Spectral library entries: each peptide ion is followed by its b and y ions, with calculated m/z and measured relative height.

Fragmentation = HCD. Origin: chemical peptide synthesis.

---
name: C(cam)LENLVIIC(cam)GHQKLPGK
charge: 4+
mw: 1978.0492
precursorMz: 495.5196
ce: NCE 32
Mz: [147.113, 204.134, 274.122, 301.187, 342.183, 379.878, 403.165, 404.245, 414.271, 417.573, 432.756, 512.771, 517.208, 542.366, 560.297, 569.313, 569.319, 625.856, 630.292, 670.425, 675.390, 729.360, 807.484, 864.505, 1024.536]
i: [0.168, 0.138, 0.227, 0.933, 0.042, 0.021, 0.200, 0.082, 0.074, 0.023, 0.064, 0.571, 0.561, 0.026, 0.048, 0.652, 0.652, 1.000, 0.838, 0.057, 0.107, 0.067, 0.039, 0.103, 0.149]
assignment: ["y(1)", "y(2)", "b(2)", "y(3)", "y(9)+++", "y(10)+++", "b(3)", "y(7)++", "y(4)", "y(11)+++", "y(8)++", "y(9)++", "b(4)", "y(5)", "b(14)+++", "y(10)++", "y(15)+++", "y(11)++", "b(5)", "y(6)", "y(12)++", "b(6)", "y(7)", "y(8)", "y(9)"]

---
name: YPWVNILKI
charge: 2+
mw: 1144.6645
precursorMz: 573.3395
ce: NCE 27
Mz: [132.102, 260.197, 261.123, 447.203, 491.808, 600.408, 699.476, 773.398, 885.556, 886.482, 982.608]
i: [0.072, 0.298, 0.137, 0.068, 1.000, 0.145, 0.171, 0.132, 0.430, 0.259, 0.166]
assignment: ["y(1)", "y(2)", "b(2)", "b(3)", "y(8)++", "y(5)", "y(6)", "b(6)", "y(7)", "b(7)", "y(8)"]

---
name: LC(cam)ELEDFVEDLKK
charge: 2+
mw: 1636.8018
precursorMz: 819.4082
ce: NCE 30
Mz: [147.113, 274.122, 275.208, 388.292, 403.165, 503.319, 516.249, 561.787, 618.330, 632.361, 645.291, 682.851, 731.430, 760.318, 762.866, 878.498, 907.387, 993.525, 1006.455, 1122.568, 1235.652, 1250.525, 1364.694, 1524.725]
i: [0.097, 0.874, 0.211, 0.228, 1.000, 0.223, 0.117, 0.013, 0.041, 0.294, 0.033, 0.052, 0.229, 0.050, 0.416, 0.396, 0.045, 0.628, 0.014, 0.724, 0.645, 0.024, 0.666, 0.068]
assignment: ["y(1)", "b(2)", "y(2)", "y(3)", "b(3)", "y(4)", "b(4)", "y(9)++", "y(10)++", "y(5)", "b(5)", "y(11)++", "y(6)", "b(6)", "y(12)++", "y(7)", "b(7)", "y(8)", "b(8)", "y(9)", "y(10)", "b(10)", "y(11)", "y(12)"]

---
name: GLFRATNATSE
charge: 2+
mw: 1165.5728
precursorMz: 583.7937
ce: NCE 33
Mz: [148.060, 171.113, 235.092, 273.163, 318.181, 323.687, 336.140, 380.709, 407.177, 416.227, 466.751, 474.282, 510.267, 521.220, 545.319, 646.367, 760.410, 831.447, 849.406, 932.495, 996.474, 1019.527]
i: [0.489, 0.051, 1.000, 0.004, 0.006, 0.005, 0.073, 0.033, 0.007, 0.053, 0.030, 0.053, 0.005, 0.003, 0.027, 0.053, 0.150, 0.229, 0.014, 0.214, 0.022, 0.046]
assignment: ["y(1)", "b(2)", "y(2)", "b(5)++", "b(3)", "b(6)++", "y(3)", "b(7)++", "y(4)", "b(8)++", "b(9)++", "b(4)", "b(10)++", "y(5)", "b(5)", "b(6)", "b(7)", "b(8)", "y(8)", "b(9)", "y(9)", "b(10)"]

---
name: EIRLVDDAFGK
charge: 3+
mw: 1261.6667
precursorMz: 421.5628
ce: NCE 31
Mz: [147.113, 204.134, 211.624, 351.203, 399.235, 422.240, 510.777, 512.319, 537.267, 567.319, 611.388, 652.294, 841.441, 912.479]
i: [0.356, 0.978, 0.052, 1.000, 0.151, 0.902, 0.192, 0.205, 0.495, 0.081, 0.092, 0.926, 0.100, 0.053]
assignment: ["y(1)", "y(2)", "y(4)++", "y(3)", "b(3)", "y(4)", "y(9)++", "b(4)", "y(5)", "y(10)++", "b(5)", "y(6)", "b(7)", "b(8)"]

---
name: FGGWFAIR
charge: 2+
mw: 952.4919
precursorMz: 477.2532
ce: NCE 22
Mz: [175.119, 205.097, 262.119, 288.203, 346.698, 359.240, 375.208, 403.719, 448.198, 506.309, 595.266, 666.303, 692.388, 749.409, 779.388, 806.431]
i: [0.117, 0.522, 0.206, 0.083, 0.040, 0.324, 0.048, 0.017, 0.224, 1.000, 0.056, 0.033, 0.211, 0.685, 0.023, 0.743]
assignment: ["y(1)", "b(2)", "b(3)", "y(2)", "y(5)++", "y(3)", "y(6)++", "y(7)++", "b(4)", "y(4)", "b(5)", "b(6)", "y(5)", "y(6)", "b(7)", "y(7)"]

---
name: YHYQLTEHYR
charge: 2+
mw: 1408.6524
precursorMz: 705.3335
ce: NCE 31
Mz: [175.119, 301.130, 338.182, 464.193, 475.241, 555.272, 592.251, 623.802, 705.331, 705.336, 818.416, 946.474, 1109.537]
i: [0.071, 0.939, 0.026, 0.239, 0.102, 0.026, 0.086, 0.167, 1.000, 1.000, 0.177, 0.282, 0.733]
assignment: ["y(1)", "b(2)", "y(2)", "b(3)", "y(3)", "y(8)++", "b(4)", "y(9)++", "y(5)", "b(5)", "y(6)", "y(7)", "y(8)"]